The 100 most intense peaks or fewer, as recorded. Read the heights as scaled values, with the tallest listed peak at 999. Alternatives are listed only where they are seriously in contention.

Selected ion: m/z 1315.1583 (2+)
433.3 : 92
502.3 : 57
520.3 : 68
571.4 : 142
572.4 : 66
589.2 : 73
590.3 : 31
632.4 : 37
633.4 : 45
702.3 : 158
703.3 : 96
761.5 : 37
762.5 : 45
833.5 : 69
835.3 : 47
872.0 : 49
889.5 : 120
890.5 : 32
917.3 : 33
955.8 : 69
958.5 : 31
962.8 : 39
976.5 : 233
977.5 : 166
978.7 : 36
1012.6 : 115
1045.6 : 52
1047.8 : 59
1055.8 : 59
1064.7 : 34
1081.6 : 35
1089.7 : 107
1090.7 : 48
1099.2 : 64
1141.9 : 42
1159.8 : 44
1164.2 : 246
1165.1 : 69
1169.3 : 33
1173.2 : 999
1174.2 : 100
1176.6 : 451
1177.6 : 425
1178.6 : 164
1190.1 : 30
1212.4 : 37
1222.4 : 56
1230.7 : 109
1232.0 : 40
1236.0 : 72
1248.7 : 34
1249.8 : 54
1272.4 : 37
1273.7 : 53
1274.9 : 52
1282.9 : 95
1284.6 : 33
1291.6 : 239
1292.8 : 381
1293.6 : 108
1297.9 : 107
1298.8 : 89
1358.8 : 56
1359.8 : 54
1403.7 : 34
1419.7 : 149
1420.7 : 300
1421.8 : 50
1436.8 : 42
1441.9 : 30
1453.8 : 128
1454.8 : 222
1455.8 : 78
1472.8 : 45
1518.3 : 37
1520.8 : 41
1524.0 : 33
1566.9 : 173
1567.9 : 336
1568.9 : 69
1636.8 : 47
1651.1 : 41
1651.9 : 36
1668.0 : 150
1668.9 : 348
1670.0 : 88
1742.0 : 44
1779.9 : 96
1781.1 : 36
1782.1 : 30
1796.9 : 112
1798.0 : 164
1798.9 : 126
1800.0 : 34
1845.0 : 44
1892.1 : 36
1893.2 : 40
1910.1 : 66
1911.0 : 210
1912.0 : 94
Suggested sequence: [+57.0215]-IDFSSILETFKDSLSQEQEVTR
Reliability: 70%
Fragment ions:
| m/z | ion |
|---|---|
| 433.3 | b3 |
| 502.3 | b4-H2O |
| 520.3 | b4 |
| 589.2 | b5-H2O |
| 632.4 | y5 |
| 702.3 | b6-H2O |
| 761.5 | y6 |
| 833.5 | b7 |
| 889.5 | y7 |
| 890.5 | y7 iso1 |
| 958.5 | y8-H2O |
| 976.5 | y8 |
| 977.5 | y8 iso1 |
| 1045.6 | b9-H2O |
| 1055.8 | y18 2+ |
| 1089.7 | y9 |
| 1090.7 | y9 iso1 |
| 1099.2 | y19 2+ |
| 1176.6 | y10 |
| 1273.7 | y11-H2O |
| 1274.9 | y11-H2O iso1 |
| 1291.6 | y11 |
| 1419.7 | y12 |
| 1453.8 | b12 |
| 1566.9 | y13 |
| 1636.8 | b14-NH3 |
| 1668.0 | y14 |
| 1779.9 | y15-NH3 |
| 1781.1 | y15-NH3 iso1 |
| 1796.9 | y15 |
| 1910.1 | y16 |

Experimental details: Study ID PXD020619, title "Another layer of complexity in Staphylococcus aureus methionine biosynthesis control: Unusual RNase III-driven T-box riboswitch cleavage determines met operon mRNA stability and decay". The sample is from Staphylococcus aureus subsp. aureus str. Newman. The peptides come from proteins digested with trypsin. Fragmentation technique: CID. Expect fragment mass errors of up to 0.5 m/z.